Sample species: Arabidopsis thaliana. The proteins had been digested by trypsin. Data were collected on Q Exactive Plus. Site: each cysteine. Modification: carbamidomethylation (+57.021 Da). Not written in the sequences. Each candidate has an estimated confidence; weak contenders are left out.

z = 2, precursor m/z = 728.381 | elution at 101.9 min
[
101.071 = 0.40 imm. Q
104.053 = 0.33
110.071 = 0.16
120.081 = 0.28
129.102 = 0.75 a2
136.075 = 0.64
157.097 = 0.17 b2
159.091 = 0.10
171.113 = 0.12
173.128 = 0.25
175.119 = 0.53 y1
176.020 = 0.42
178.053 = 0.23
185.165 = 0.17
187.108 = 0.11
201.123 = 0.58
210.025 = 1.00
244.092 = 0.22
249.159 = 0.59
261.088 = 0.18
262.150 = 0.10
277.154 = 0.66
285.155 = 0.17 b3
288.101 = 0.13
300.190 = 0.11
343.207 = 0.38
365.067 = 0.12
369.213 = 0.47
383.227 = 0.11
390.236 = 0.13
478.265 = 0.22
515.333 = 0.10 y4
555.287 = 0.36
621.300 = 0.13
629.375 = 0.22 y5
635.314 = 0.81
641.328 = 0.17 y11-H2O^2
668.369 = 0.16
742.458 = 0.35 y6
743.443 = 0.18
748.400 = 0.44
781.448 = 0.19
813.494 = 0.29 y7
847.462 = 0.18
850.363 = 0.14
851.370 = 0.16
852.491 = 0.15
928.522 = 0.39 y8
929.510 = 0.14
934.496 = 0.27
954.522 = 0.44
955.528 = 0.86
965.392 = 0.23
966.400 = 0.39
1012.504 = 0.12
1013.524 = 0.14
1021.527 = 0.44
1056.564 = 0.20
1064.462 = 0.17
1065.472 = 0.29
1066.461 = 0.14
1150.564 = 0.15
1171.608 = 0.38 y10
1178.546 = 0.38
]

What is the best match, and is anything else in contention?
GVQDQDALNNLIR
Confidence: 0.99

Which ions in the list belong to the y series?
y1, y4, y5, y6, y7, y8 and y10.